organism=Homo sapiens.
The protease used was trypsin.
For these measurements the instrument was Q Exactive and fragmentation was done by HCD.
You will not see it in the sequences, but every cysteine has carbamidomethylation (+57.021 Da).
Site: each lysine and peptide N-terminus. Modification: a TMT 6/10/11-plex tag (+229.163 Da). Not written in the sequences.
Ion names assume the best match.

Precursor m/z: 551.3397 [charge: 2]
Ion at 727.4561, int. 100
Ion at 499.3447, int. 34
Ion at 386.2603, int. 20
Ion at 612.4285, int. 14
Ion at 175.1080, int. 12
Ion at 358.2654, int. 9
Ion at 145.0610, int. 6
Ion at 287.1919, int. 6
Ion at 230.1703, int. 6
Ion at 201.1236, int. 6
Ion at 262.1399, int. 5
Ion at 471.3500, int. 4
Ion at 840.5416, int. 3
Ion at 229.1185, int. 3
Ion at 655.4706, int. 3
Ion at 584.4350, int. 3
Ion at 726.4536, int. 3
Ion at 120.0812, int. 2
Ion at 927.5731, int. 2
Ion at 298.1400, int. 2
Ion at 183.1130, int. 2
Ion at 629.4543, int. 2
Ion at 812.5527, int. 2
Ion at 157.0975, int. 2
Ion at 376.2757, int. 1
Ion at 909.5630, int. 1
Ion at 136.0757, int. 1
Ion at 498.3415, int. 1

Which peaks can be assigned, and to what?
727.4561 = b5, 499.3447 = b3, 386.2603 = b2, 612.4285 = b4, 175.1080 = y2, 358.2654 = a2, 145.0610 = internal-SG, 287.1919 = b1, 230.1703 = whole tag, 201.1236 = internal-IS, 262.1399 = y3, 471.3500 = a3, 840.5416 = b6, 229.1185 = internal-LD, 584.4350 = a4, 927.5731 = b7, 183.1130 = internal-IS-H2O, 157.0975 = y2-H2O, 909.5630 = b7-H2O

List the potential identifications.
GVLLDISGV
Certainty: confident, 99%

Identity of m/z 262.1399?
m/z 262.1399 is labelled y3, which refers to the last 3 residues (SGV), charge 1+.

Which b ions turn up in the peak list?
b1, b2, b3, b4, b5, b6 and b7.